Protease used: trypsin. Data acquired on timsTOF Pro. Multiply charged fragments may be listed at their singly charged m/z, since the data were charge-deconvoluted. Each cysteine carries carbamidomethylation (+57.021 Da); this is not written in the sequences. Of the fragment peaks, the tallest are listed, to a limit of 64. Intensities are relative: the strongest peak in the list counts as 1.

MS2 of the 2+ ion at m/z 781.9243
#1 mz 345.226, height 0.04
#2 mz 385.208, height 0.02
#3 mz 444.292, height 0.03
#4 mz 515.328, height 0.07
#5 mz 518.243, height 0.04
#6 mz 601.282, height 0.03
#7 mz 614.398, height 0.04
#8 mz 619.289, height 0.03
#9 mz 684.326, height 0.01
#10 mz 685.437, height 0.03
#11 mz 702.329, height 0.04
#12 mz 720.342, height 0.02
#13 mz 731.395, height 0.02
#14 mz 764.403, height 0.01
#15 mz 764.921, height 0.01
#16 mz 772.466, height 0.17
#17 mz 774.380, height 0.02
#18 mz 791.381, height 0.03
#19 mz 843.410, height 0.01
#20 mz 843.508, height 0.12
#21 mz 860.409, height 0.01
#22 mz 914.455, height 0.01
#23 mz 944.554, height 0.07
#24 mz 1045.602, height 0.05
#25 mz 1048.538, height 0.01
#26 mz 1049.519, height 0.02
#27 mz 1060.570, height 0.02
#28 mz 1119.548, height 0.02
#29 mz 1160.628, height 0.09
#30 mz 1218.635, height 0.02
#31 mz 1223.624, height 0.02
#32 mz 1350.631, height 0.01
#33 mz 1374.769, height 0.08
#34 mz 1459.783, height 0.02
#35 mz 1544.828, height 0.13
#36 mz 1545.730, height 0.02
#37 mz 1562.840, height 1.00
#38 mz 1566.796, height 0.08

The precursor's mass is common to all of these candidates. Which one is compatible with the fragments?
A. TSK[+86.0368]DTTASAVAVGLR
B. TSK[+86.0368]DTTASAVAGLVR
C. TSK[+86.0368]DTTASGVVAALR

Choice A, TSK[+86.0368]DTTASAVAVGLR.

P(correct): 90%
Peak annotations:
m/z 1562.840: prec
m/z 772.466: y8
m/z 843.508: y9
m/z 1160.628: y12
m/z 1374.769: y13
m/z 515.328: y5
m/z 944.554: y10
m/z 1045.602: y11
m/z 702.329: b6-H2O
m/z 345.226: y3
m/z 614.398: y6
m/z 518.243: b4
m/z 601.282: b5-H2O
m/z 685.437: y7
m/z 791.381: b7
m/z 619.289: b5
m/z 444.292: y4
m/z 720.342: b6
m/z 385.208: b3-H2O
m/z 1119.548: b11
m/z 731.395: y14²⁺
m/z 1218.635: b12
m/z 860.409: b8-H2O